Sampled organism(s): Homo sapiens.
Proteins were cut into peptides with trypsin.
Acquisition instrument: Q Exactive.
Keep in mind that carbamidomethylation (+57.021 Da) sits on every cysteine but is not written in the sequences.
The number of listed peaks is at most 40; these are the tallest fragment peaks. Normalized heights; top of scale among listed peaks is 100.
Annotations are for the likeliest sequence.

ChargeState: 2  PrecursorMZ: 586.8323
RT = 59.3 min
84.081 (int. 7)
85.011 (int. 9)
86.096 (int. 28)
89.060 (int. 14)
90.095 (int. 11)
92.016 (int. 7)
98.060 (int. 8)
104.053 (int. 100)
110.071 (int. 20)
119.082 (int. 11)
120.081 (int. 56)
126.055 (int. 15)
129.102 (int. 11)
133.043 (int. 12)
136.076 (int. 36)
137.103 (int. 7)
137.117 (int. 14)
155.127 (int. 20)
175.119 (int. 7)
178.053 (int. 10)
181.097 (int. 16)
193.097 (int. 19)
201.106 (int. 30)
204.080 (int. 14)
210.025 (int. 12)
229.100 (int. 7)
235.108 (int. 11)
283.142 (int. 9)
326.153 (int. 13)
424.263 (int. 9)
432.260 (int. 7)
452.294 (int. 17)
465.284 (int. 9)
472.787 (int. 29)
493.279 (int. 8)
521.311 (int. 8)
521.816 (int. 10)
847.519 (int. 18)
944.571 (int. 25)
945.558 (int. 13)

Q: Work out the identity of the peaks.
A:
| m/z | ion |
|---|---|
| 86.10 | imm(L/I) |
| 104.05 | imm(M) |
| 137.12 | y1-H2O |
| 155.13 | y1 |
| 201.11 | a2 |
| 229.10 | b2 |
| 283.14 | int. PAN |
| 326.15 | b3 |
| 424.26 | y8^2+ |
| 452.29 | y4 |
| 472.79 | y9^2+ |
| 493.28 | int. PPANL |
| 521.31 | y10^2+ |
| 521.82 | y10^2+ 13C |
| 847.52 | y8 |
| 944.57 | y9 |

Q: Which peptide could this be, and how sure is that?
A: MPPPANLPSLK[Label:13C(6)15N(2)]
Chance of being right: 0.99

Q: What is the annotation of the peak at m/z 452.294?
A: m/z 452.294 is y4: the last 4 residues (PSLK), charge 1+.

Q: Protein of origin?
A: Protein PRRC2A (PRRC2A, P48634), residues 56 to 66 (other genes whose proteins hold it: 2).

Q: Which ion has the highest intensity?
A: The identity of the m/z 104.053 peak is imm(M): the immonium ion of methionine.